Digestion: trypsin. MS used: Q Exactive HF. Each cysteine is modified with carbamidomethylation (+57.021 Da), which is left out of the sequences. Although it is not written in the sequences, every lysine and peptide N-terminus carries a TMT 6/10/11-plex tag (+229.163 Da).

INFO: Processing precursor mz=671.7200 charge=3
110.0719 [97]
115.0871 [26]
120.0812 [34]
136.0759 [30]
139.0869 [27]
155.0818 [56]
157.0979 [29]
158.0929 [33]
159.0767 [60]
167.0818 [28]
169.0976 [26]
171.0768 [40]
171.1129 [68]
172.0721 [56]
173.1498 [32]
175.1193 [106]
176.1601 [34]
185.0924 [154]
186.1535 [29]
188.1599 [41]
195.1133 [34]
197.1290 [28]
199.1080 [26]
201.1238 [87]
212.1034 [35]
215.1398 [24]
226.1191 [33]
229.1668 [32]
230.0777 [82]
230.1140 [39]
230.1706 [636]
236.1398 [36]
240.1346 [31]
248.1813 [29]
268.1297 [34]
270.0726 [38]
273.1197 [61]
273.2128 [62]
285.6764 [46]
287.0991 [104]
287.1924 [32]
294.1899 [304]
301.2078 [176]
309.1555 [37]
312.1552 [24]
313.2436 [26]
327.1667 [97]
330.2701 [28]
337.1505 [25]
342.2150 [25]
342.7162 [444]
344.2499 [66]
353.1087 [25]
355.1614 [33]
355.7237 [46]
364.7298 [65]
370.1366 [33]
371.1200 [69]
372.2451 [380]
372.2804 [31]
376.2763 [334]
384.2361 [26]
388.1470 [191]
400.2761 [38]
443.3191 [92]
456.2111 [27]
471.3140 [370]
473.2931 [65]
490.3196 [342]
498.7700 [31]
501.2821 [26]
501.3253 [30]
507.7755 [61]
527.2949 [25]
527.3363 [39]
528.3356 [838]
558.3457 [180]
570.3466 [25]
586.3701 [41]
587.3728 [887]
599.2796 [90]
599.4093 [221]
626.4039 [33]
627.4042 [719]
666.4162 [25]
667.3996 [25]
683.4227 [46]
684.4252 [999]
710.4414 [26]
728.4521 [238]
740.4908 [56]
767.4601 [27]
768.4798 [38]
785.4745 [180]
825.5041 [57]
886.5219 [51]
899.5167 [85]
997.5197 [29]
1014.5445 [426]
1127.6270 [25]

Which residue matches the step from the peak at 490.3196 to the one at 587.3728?
Observed difference: 97.0532. Matching residue: proline (P). Residue mass: 97.0528.

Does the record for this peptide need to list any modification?
The answer is no.

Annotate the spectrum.
int. VG = 157.10, int. TG = 159.08, int. AV = 171.11, int. GN = 172.07, int. PP = 195.11, int. IT-H2O = 197.13, int. TP = 199.11, int. VT = 201.12, int. PN = 212.10, int. IT = 215.14, int. ND = 230.08, tag ion = 230.17, int. TGN = 273.12, a1 = 273.21, y3-NH3++ = 285.68, int. GND = 287.10, y3++ = 294.19, b1 = 301.21, int. PPN = 309.16, y4++ = 342.72, a2 = 344.25, b2 = 372.25, y1 = 376.28, y5-H2O++ = 384.24, int. TGND = 388.15, a3 = 443.32, b3 = 471.31, y2-NH3 = 473.29, y2 = 490.32, b4 = 528.34, y3-NH3 = 570.35, y3 = 587.37, a5 = 599.41, b5 = 627.40, y4-H2O = 666.42, y4-NH3 = 667.40, y4 = 684.43, b6-H2O = 710.44, b6 = 728.45, b7-H2O = 767.46, b7 = 785.47, y6 = 886.52, b8 = 899.52, b9-NH3 = 997.52, b9 = 1014.54, b10 = 1127.63

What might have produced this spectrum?
AAVGVTGNDITTPPNK - almost certain

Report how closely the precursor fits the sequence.
theoretical_mz=671.7175; error=+3.7 ppm.

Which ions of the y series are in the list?
y1, y2, y3, y4 and y6.

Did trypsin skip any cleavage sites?
Missed cleavages: none.

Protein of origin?
Microtubule-associated protein 4 (Map4, P27546), residues 647 to 662.